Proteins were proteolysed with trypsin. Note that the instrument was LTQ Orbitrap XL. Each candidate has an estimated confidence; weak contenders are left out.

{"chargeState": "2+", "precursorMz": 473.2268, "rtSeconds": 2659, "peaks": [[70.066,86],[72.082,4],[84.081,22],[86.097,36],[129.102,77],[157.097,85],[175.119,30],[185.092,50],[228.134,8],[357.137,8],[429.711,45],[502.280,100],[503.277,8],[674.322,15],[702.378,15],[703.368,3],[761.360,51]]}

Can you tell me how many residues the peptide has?
A total of 9 residues.

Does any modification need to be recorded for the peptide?
No modification to report.

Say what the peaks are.
70.066 = imm(P), 72.082 = imm(V), 157.097 = a2, 175.119 = y1, 185.092 = b2, 429.711 = y8(2+), 502.280 = y4, 761.360 = y7

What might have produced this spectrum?
SPSGDPVMR
Match confidence: firm

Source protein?
DUF3313 domain-containing protein (PP_3145, Q88I56), residues 93 to 101.